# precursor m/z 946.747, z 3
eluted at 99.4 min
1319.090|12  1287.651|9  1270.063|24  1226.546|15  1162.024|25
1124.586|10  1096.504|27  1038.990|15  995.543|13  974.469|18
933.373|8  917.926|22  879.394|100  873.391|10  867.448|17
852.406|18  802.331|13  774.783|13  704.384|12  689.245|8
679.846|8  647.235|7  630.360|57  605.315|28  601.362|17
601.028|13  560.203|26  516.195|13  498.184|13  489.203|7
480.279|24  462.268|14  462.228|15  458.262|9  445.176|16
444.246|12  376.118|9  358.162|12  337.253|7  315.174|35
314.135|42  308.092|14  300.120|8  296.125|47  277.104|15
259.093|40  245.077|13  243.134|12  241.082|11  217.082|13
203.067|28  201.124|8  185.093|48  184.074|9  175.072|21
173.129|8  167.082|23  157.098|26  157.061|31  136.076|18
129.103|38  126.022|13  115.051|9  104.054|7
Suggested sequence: SDPSEMDELMSEEAYEKYVKSIEE [almost certain]
Theoretical neutral mass: 2837.2147 Da; Matched intensity: 57%; Cleavages seen: 17 of 23; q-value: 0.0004; Protein's organism: Mus musculus
Fragment matches: 277.104 [y2]; 605.315 [y5]; 704.384 [y6]; 867.448 [y7]; 995.543 [y8]; 1124.586 [y9]; 1287.651 [y10]; 679.846 [y11(2+)]; 852.406 [y14(2+)]; 917.926 [y15(2+)]; 974.469 [y16(2+)]; 1038.990 [y17(2+)]; 1096.504 [y18(2+)]; 1162.024 [y19(2+)]; 1226.546 [y20(2+)]; 1270.063 [y21(2+)]; 879.394 [y22(3+)]; 203.067 [b2]; 300.120 [b3]; 516.195 [b5]; 647.235 [b6]; 259.093 [y2-H2O]; 498.184 [b5-H2O]; 175.072 [a2]; 296.125 [int(PSE-H2O)]; 314.135 [int(PSE)]; 358.162 [int(DEL)]; 376.118 [int(EMD)]; 445.176 [int(PSEM)]; 458.262 [int(KSIE)]; 489.203 [int(MDEL)]; 560.203 [int(PSEMD)]; 689.245 [int(PSEMDE)]; 104.054 [imm. M]; 136.076 [imm. Y]

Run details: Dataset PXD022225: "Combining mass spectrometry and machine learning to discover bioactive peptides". Organism(s): Mus musculus. Note that the peptides were measured with no protease digestion. These are HCD spectra.